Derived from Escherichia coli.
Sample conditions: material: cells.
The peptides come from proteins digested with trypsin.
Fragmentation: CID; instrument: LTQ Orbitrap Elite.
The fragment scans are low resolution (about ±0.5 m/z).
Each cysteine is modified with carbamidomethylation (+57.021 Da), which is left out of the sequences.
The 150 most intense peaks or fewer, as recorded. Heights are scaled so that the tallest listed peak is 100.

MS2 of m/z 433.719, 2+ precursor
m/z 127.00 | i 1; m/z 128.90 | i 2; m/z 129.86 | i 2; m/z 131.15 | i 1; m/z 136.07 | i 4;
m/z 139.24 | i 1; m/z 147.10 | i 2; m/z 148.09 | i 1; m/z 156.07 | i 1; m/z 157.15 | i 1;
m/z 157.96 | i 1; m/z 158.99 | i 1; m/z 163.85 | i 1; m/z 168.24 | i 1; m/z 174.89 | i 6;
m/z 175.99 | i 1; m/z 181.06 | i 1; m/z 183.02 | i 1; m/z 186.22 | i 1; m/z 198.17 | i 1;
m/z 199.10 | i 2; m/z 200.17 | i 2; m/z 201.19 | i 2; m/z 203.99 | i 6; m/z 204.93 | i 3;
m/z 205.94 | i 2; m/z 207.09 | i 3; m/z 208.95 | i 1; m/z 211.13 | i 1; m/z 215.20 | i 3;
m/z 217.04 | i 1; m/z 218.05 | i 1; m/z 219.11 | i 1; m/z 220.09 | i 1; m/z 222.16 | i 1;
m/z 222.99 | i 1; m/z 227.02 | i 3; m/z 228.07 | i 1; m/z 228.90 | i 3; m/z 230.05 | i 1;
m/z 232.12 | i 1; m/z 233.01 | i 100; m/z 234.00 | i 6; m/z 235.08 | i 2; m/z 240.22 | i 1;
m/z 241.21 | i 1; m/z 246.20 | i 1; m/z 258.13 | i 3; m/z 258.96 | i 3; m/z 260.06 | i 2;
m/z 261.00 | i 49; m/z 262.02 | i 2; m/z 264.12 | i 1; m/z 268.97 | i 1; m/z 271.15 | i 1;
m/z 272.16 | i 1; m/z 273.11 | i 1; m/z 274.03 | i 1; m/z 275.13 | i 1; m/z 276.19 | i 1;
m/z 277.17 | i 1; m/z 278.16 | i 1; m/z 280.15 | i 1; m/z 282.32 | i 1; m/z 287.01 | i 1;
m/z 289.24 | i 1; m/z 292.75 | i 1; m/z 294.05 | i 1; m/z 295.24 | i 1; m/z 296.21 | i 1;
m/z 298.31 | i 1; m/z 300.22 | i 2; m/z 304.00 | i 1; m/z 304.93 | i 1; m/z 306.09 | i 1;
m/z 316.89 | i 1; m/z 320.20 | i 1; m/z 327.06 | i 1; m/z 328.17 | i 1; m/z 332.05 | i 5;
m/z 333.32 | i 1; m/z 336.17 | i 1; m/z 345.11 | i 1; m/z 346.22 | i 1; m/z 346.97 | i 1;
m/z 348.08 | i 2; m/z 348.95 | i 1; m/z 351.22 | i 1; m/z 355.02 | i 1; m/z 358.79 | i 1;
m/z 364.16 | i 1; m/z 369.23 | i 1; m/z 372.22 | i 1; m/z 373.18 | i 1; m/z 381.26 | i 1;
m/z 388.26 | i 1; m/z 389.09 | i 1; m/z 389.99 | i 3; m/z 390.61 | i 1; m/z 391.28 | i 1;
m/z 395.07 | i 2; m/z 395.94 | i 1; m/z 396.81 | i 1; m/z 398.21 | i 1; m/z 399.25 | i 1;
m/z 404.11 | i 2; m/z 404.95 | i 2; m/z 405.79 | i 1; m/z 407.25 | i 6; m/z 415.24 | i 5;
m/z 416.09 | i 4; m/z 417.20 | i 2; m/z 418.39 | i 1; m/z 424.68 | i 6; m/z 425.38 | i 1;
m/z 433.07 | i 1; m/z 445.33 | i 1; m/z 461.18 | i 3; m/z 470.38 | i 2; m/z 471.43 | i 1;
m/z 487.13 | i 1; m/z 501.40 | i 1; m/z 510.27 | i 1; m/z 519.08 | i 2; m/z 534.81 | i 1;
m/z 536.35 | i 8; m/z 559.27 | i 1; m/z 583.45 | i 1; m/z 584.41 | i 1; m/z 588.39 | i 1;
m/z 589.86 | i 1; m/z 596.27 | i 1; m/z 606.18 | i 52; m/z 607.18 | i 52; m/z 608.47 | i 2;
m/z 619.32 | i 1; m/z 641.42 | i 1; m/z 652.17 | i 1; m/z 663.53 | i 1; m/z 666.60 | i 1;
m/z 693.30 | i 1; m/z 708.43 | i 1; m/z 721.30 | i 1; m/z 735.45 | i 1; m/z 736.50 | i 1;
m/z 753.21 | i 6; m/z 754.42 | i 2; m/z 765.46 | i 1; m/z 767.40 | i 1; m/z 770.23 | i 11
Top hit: IFSDAEGK
Probability correct: 0.99
Chemical formula: C38H59N9O14; Calculated mass: 865.4181 Da
Labelled peaks:
ion	m/z
y1-H2O	128.90
y1	147.10
y2	203.99
a2	233.01
b2	261.00
y4	404.11
precursor-H2O(2+)	424.68
y5	519.08
y6	606.18
y7	753.21